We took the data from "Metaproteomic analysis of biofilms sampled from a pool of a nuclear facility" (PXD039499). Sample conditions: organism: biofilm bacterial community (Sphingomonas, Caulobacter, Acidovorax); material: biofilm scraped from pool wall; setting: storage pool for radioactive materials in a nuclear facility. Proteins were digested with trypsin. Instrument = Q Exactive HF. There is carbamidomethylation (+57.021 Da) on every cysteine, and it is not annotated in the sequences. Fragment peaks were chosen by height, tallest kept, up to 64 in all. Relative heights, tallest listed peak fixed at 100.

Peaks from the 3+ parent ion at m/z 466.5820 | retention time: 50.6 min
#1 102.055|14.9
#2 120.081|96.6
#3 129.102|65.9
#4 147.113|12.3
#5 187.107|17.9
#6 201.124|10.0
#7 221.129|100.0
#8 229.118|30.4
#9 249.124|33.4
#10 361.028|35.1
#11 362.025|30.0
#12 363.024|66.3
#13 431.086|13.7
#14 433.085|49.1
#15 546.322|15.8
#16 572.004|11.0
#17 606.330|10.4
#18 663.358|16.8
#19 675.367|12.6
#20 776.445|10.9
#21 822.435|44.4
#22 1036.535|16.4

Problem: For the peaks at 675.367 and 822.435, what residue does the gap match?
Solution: Gap 147.068: phenylalanine (F), residue mass 147.068.

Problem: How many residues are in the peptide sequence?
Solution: It contains 12 residues.

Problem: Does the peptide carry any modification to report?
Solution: Modifications to report: none.

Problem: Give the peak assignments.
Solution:
E immonium	102.055
F immonium	120.081
y1-H2O	129.102
y1	147.113
internal-ID-CO	201.124
a2	221.129
internal-ID	229.118
b2	249.124
y5	546.322
y6	675.367
y7	822.435
y9	1036.535

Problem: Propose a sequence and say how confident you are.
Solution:
1. TFIDVFEAEAKK [0.99]